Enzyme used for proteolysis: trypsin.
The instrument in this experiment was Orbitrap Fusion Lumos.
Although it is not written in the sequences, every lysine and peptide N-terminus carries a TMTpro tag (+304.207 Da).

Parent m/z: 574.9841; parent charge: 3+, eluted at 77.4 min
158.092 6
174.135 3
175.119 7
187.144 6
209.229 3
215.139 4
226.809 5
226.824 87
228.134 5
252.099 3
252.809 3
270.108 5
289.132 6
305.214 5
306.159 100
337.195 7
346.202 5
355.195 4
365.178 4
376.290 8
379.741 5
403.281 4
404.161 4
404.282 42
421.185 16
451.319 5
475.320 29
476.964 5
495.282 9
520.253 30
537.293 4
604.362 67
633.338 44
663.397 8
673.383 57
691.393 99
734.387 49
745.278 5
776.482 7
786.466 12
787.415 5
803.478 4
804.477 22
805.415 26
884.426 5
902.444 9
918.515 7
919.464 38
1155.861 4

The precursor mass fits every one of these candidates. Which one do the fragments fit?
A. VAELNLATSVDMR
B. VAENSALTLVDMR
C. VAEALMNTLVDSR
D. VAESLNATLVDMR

D, namely VAESLNATLVDMR. Compare the matched b and y ions: 7 for A, 10 for B, 4 for C and 14 for D.

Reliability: 99%
Marked peaks:
* 175.119 = y(1)
* 306.159 = y(2)
* 421.185 = y(3)
* 520.253 = y(4)
* 633.338 = y(5)
* 734.387 = y(6)
* 805.415 = y(7)
* 919.464 = y(8)
* 404.282 = b(1)
* 475.320 = b(2)
* 604.362 = b(3)
* 691.393 = b(4)
* 804.477 = b(5)
* 918.515 = b(6)
* 158.092 = y(1)-NH3
* 289.132 = y(2)-NH3
* 404.161 = y(3)-NH3
* 787.415 = y(7)-H2O
* 902.444 = y(8)-NH3
* 673.383 = b(4)-H2O
* 786.466 = b(5)-H2O
* 376.290 = a(1)
* 663.397 = a(4)
* 776.482 = a(5)
* 187.144 = internal TL-CO
* 215.139 = internal TL
* 228.134 = internal LN
* 305.214 = cleaved tag